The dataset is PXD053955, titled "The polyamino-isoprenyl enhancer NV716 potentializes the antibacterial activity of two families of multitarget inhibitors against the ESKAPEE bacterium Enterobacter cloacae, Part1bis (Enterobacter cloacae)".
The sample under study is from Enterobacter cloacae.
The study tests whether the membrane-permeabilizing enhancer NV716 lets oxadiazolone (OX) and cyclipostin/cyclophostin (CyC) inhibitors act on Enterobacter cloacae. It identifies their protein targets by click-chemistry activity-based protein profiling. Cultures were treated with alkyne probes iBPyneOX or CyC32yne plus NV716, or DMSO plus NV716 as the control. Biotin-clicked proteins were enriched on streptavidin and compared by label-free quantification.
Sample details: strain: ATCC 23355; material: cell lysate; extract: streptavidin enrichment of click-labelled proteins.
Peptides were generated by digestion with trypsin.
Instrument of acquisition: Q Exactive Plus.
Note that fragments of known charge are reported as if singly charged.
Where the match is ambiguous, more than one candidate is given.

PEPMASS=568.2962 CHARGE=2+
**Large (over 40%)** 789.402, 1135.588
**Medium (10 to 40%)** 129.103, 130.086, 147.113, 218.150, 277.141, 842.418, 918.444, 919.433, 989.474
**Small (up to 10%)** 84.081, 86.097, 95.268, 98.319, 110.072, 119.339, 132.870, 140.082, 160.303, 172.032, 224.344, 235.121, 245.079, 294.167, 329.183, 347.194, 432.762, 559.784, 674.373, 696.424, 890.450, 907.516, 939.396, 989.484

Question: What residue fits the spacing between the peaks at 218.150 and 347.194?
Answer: The interval measures 129.044 and matches glutamate (E), residue mass 129.043.

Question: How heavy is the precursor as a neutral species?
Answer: 1134.578 Da, the result of (m/z minus 1.00728) times 2.

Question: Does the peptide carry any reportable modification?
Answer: No, none to report.

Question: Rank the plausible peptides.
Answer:
1. HRPSPVDEAK - confident, 99%

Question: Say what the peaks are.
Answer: 147.113 y1, 218.150 y2, 347.194 y3, 842.418 y8, 294.167 b2, 674.373 b6, 789.402 b7, 918.444 b8, 989.484 b9, 129.103 y1-H2O, 130.086 y1-NH3, 329.183 y3-H2O, 277.141 b2-NH3, 890.450 a8, 559.784 prec-NH3²⁺, 1135.588 prec, 245.079 internal DE, 84.081 imm. K-NH3, 110.072 imm. H

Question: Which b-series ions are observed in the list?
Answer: b2, b6, b7, b8 and b9.

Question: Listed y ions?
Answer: y1, y2, y3 and y8.

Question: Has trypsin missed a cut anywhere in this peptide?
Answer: No, none.